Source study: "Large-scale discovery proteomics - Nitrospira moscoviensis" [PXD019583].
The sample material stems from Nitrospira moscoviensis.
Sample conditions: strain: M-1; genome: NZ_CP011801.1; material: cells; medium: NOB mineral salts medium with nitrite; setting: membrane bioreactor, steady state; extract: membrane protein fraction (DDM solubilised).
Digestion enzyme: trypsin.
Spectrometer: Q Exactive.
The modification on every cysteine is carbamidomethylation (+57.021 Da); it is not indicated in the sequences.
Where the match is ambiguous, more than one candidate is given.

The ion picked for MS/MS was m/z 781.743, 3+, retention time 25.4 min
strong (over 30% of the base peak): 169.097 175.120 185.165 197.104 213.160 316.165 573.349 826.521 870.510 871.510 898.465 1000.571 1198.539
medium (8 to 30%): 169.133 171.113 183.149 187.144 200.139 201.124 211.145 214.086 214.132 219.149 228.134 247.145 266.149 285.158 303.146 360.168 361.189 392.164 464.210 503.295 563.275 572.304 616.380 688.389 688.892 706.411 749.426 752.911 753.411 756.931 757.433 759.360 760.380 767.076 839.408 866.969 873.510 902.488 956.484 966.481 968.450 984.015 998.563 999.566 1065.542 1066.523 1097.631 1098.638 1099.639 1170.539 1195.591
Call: GRYYAVEETEYRPLIAVTGR
Reliability: 0.99
Could also be: none close
Elemental formula: C105H163N29O32; Explained intensity: 42%; Bond coverage: 12 of 19; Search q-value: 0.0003; Protein: Uncharacterized protein (NITMOv2_1019, A0A0K2G909); Position in protein: 148-167; Organism: Nitrospira moscoviensis; Precursor neutral mass: 2342.207 Da; Order taken from the database: G1-R2, V6-E7, T9-E10, Y11-R12, P13-L14, V17-G19
Assignments: 826.521 y8 | 175.120 y1 | 573.349 y10²⁺ | 197.104 b2-NH3 | 1198.539 b10 | 316.165 y3-NH3 | 1065.542 y18²⁺ | 902.488 y16²⁺ | 753.411 y13²⁺ 13C | 984.015 y17²⁺ | 752.911 y13²⁺ | 968.450 b8 | 688.892 y12²⁺ 13C | 839.408 b7 | 759.360 b12²⁺ | 688.389 y12²⁺ | 360.168 b3-NH3 | 503.295 y5 | 866.969 y15²⁺ | 956.484 b16²⁺ | 616.380 y6 | 1170.539 a10 | 214.132 b2